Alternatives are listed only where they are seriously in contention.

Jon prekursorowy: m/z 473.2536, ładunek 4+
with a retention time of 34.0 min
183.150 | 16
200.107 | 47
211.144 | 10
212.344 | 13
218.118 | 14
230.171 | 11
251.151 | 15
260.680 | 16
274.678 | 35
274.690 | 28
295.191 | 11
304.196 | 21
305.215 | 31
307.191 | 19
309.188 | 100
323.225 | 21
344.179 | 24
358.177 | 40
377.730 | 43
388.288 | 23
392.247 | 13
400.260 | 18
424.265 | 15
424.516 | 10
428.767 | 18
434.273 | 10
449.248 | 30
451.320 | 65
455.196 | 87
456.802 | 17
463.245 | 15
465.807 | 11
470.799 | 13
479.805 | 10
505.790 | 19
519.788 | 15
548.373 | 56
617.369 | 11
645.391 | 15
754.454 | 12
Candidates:
1. [TMTpro]-SRS[Phospho]PIIHS[Phospho]PK[TMTpro]: very high, 99%
Monoisotopic mass: 1888.9822 Da | Bonds covered: 7 of 9 | Source protein: Pre-mRNA cleavage complex 2 protein Pcf11 (Pcf11, G3X9Z4) | Taxon: Mus musculus | Neutral mass: 1888.985 Da | Residues whose order the peaks leave open: P4-I5, H7-S8
Peak identities:
internal-PI-CO: 183.150
internal-PI: 211.144
internal-IH: 251.151
b2++: 274.678
y2++: 274.690
whole tag: 305.215
b3-H3PO4++: 309.188
b3++: 358.177
y4-H3PO4++: 377.730
b1: 392.247
y5-H3PO4++: 434.273
y1: 451.320
b5++: 463.245
b6-H3PO4++: 470.799
b6++: 519.788
y2: 548.373
b3-H3PO4: 617.369
y4-H3PO4: 754.454

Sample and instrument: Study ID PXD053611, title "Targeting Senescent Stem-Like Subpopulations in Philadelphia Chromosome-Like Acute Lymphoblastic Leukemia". This sample is of Mus musculus origin. Cells were lysed, digested, desalted and labelled with TMT16, then pooled. The pool was separated by high-pH HPLC into 40 fractions concatenated to 20. Phosphopeptides were enriched with TiO2 and analysed on a Q Exactive HF. Experimental condition: run type: fraction series; material: leukemia cells from xenograft; health: CRLF2-rearranged Ph-like B-cell acute lymphoblastic leukemia; treatment: ruxolitinib in vivo; extract: TiO2 phosphopeptide enrichment; mixed channels: ruxolitinib 0, 3, 7, 28, 56 days in two xenograft models; fraction: 10. For digestion, trypsin was used. Fragmentation was carried out by HCD, with Q Exactive HF as the instrument.